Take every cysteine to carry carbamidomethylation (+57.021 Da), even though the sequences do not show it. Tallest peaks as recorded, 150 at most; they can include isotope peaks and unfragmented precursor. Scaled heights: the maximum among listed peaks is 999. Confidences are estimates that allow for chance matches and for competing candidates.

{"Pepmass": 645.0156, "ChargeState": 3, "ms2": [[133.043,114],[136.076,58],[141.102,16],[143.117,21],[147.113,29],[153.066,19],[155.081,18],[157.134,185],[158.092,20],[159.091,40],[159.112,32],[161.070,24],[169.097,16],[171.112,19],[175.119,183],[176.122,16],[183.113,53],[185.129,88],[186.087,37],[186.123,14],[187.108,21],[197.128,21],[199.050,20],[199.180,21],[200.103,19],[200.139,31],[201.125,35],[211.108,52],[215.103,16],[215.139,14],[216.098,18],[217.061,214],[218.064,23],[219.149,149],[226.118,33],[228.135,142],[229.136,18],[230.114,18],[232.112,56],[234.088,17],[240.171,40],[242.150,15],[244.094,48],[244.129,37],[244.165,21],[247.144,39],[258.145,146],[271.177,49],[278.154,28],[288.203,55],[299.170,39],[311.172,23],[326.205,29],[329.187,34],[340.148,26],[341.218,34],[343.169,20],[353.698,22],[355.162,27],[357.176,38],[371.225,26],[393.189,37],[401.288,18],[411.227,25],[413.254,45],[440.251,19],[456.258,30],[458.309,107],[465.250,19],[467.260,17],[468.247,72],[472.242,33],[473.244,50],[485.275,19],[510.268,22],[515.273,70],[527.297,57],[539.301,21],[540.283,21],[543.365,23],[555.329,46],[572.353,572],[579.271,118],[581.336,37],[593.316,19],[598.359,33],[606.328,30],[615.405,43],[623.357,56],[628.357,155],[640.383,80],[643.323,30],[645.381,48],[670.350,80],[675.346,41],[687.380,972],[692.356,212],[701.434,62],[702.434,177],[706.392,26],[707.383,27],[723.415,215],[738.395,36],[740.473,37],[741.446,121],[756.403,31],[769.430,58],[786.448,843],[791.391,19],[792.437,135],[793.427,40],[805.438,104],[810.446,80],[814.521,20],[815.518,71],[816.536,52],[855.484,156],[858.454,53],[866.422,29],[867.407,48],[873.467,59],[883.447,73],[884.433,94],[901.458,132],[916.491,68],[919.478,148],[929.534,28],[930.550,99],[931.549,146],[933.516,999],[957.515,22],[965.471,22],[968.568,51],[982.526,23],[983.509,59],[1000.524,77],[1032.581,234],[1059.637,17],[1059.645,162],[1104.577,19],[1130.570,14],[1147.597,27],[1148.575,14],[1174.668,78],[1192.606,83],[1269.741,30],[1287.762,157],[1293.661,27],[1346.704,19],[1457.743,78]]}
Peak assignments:
933.516: y8
687.380: y6
786.448: y7
572.353: y5
1032.581: y9
723.415: b7-H2O
157.134: a2
175.119: y1
219.149: VF-CO internal
228.135: NL internal
901.458: b8
133.043: imm(C(cam))
458.309: y4
884.433: b8-NH3
185.129: b2
1192.606: y10
640.383: b6
670.350: y6-NH3
1457.743: b13-H2O
1000.524: b9
883.447: b8-H2O
916.491: y8-NH3
873.467: a8
983.509: b9-NH3
769.430: y7-NH3
527.297: b5
623.357: b6-NH3
288.203: y2
271.177: y2-NH3
555.329: y5-NH3
413.254: b4
247.144: VF internal
329.187: NLT internal
200.139: NL-CO internal
456.258: IGK(+43.01)N internal
1293.661: y11
1147.597: b10
982.526: b9-H2O
311.172: NLT-H2O internal
510.268: b5-NH3
143.117: IG-CO internal
187.108: VD-CO internal
197.128: LT-H2O internal
158.092: y1-NH3
343.169: GK(+43.01)N internal
171.112: IG internal
229.136: NL internal 13C
401.288: y3
467.260: y8^2
176.122: y1 13C
215.103: VD internal
242.150: b3
1130.570: b10-NH3
215.139: LT internal
Suggested sequence: AIGK(+43.01)NLTCVFVDNGLLR (prob. 0.50); alternatively (+43.01)-AIGKNLTCVFVDNGLLR (prob. 0.25); alternatively other (prob. 0.25)
Measured neutral mass: 1932.025 Da

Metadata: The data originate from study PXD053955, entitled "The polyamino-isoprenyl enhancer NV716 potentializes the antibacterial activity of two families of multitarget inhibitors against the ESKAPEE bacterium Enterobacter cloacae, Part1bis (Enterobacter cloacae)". Material from Enterobacter cloacae was analysed. Sample conditions: strain: ATCC 23355; material: cell lysate; extract: streptavidin enrichment of click-labelled proteins. The proteins had been digested by trypsin. Analysis was carried out on Q Exactive Plus. These are deconvoluted peaks, so an ion of higher charge, the precursor included, can appear at its 1+ m/z.